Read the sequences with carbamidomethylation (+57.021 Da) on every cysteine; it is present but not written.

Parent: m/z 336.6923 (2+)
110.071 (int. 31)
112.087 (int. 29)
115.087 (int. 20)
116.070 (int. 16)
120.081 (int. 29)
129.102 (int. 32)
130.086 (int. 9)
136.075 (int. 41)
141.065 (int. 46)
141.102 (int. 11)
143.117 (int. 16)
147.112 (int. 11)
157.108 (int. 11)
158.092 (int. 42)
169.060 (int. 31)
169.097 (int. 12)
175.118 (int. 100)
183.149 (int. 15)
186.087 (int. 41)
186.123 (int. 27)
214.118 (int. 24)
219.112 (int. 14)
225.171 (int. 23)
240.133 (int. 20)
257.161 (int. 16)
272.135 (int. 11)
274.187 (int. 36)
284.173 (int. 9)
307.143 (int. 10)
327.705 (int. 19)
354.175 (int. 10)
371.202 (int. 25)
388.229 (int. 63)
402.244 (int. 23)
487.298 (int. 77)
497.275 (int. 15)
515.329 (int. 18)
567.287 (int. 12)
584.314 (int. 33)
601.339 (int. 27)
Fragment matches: y1 +R = 175.118; y4 +GGL = 402.244; b2 +(carb)-LG = 214.118; y1-H2O = 157.108; y1-NH3 = 158.092; a1 = 129.102; a2 = 186.123; Imm-R-NH3 = 112.087
Putative IDs:
* (carb)-LGGGGLR | 60%
* NVAGGVR | 5%
More than one peptide fits the precursor and some of the fragments.
Precursor neutral mass: 671.370 Da

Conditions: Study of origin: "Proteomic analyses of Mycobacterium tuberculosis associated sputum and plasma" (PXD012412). The study's record names Mycobacterium tuberculosis and Homo sapiens. Sample details: extract: FASP tryptic digest. The proteins had been digested by trypsin. The mass spectrometer used was Q Exactive, with HCD as the fragmentation method.